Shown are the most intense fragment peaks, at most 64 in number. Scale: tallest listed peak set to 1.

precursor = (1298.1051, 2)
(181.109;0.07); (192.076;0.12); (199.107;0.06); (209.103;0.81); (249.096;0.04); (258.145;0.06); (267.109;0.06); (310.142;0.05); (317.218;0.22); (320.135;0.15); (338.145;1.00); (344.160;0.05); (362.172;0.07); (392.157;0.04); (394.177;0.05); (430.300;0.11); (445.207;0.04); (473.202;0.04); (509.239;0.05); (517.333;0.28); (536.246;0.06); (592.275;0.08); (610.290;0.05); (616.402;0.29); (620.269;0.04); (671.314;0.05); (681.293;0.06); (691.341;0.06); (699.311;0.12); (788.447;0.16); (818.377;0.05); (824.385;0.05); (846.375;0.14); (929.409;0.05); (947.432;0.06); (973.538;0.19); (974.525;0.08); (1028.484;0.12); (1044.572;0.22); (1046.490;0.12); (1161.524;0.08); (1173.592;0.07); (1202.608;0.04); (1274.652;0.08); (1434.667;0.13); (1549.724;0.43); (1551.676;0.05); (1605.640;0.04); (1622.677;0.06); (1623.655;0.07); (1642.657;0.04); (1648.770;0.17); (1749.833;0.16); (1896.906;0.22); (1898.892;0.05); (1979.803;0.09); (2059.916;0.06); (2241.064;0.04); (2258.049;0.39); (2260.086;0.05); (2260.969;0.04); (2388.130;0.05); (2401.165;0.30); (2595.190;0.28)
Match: AHEPTYFTVDC[Carbamidomethyl]TEAGQGDVSIGIK, probability 0.99
PTMs: carbamidomethylation on C11
Molecular formula: C112H171N29O40S
Theoretical neutral mass: 2594.1959 Da
Bonds covered: 17 of 23
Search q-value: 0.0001
Source protein: Filamin A (Flna, A0A8I5ZV49)
Residues: 786-809
Organism: Rattus norvegicus
Measured neutral mass: 2594.196 Da
Order not fixed by the main ion series: A1-H2, P4-T5, G15-Q16, G17-D18, G22-K24
Ion assignments: {"181.109": "a2", "199.107": "int(PT)", "209.103": "b2", "249.096": "int(HE-H2O)", "258.145": "int(SIG)", "267.109": "int(HE)", "317.218": "y3", "320.135": "b3-H2O", "338.145": "b3", "344.160": "int(PTY-H2O)", "362.172": "int(PTY)", "430.300": "y4", "509.239": "int(PTYF)", "517.333": "y5", "536.246": "b5", "610.290": "int(PTYFT)", "616.402": "y6", "671.314": "a6", "681.293": "b6-H2O", "699.311": "b6", "788.447": "y8", "818.377": "a7", "846.375": "b7", "929.409": "b8-H2O", "947.432": "b8", "973.538": "y10", "1028.484": "b9-H2O", "1044.572": "y11", "1046.490": "b9", "1161.524": "b10", "1173.592": "y12", "1274.652": "y13", "1434.667": "y14", "1549.724": "y15", "1622.677": "b14", "1648.770": "y16", "1749.833": "y17", "1896.906": "y18", "1979.803": "b18", "2241.064": "y21-NH3", "2258.049": "y21", "2260.969": "b21-H2O", "2595.190": "parent"}

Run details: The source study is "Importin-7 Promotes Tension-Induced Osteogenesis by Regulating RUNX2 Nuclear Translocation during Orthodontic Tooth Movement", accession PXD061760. Sampled organism(s): Rattus norvegicus. Sample conditions: material: bone marrow mesenchymal stem cells (lysate); pull-down: IgG control; extract: immunoprecipitate. The sample was digested using trypsin. Mass spectrometer: Q Exactive. Note that fragments of known charge are reported as if singly charged.